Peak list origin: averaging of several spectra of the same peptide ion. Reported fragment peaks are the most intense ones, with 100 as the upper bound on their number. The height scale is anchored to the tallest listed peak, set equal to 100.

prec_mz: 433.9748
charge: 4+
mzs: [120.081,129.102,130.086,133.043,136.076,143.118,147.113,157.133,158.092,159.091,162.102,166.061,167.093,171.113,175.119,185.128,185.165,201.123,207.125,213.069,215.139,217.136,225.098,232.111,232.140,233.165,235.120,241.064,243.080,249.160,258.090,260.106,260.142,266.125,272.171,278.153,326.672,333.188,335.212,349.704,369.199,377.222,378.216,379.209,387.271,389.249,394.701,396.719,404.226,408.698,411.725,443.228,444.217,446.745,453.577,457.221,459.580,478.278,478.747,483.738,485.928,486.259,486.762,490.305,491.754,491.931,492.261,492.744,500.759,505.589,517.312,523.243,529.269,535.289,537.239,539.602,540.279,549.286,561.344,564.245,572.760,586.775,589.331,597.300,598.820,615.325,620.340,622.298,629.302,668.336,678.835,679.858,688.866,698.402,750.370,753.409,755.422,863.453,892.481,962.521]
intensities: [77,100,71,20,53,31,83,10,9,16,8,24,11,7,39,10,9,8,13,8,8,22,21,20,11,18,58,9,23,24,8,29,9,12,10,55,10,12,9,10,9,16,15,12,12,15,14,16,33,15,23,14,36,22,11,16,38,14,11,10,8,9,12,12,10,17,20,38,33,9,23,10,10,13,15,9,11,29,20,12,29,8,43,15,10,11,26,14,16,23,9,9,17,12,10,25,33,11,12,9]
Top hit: VC[Carbamidomethyl]PHSFLHGHALVMK
Est. probability: 99%
Also possible: none found
Modifications: carbamidomethylation on C2 | Chemical formula: C78H121N23O18S2 | Theoretical neutral mass: 1731.8701 Da | Explained intensity: 40%
Fragment ions: 129.102 (y1-H2O+), 147.113 (y1+), 120.081 (immonium F), 130.086 (y1-NH3+), 278.153 (y2+), 459.580 (y12+++), 755.422 (y7+), 260.106 (b2+), 620.340 (y11++), 446.745 (y8++), 232.111 (a2+), 133.043 (immonium C(cam)), 561.344 (y5+), 492.261 (y13+++ 13C), 491.931 (y13+++), 688.866 (y12++), 377.222 (y3+), 378.216 (y7++), 622.298 (b11++), 490.305 (y4+), 892.481 (y8+), 698.402 (y6+), 266.125 (internal GHA), 379.209 (internal GHAL), 349.704 (y6++), 260.142 (y2-H2O+), 678.835 (b12++), 679.858 (y12-H2O++), 369.199 (y13++++), 586.775 (b10++)

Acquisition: Taxonomy: Escherichia coli. Acquired with HCD fragmentation.